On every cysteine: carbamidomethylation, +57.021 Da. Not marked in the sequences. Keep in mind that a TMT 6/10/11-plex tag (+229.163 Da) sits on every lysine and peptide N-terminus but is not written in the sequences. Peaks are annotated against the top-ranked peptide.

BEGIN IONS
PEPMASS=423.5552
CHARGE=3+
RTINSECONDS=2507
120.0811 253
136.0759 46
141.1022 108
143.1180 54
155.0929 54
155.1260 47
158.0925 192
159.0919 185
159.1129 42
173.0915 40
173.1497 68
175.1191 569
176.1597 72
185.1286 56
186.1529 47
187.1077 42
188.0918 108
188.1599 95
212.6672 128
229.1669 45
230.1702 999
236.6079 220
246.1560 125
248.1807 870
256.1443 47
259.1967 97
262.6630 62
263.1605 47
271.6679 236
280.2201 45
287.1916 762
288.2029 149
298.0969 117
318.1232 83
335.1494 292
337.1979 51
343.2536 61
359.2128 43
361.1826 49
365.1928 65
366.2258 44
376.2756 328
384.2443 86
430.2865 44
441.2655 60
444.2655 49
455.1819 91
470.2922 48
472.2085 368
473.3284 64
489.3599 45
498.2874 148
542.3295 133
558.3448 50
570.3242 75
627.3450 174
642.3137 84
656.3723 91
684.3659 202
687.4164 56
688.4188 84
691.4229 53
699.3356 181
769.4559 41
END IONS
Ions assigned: [(175.1191, "y1"), (335.1494, "y2"), (472.2085, "y3"), (236.6079, "y3(2+)"), (642.3137, "y5"), (699.3356, "y6"), (287.1916, "b1"), (384.2443, "b2"), (570.3242, "b3"), (627.3450, "b4"), (684.3659, "b5"), (158.0925, "y1-NH3"), (318.1232, "y2-NH3"), (455.1819, "y3-NH3"), (259.1967, "a1"), (542.3295, "a3"), (656.3723, "a5"), (298.0969, "internal-HC"), (365.1928, "internal-GGIH"), (159.0919, "immonium W"), (230.1702, "cleaved tag")]
Rank 1: GPWGGIHCR
Assignment confidence: 99%
Elemental formula: C53[13C]4H86N17[15N]O13S
Calculated monoisotopic mass: 1267.6447 Da
Intensity explained: 55%
Bonds covered: 8 of 8
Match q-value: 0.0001
Stretches of unproven order: none

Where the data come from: The sample was sourced from Mus musculus. Digested with trypsin. Which instrument? Q Exactive HF.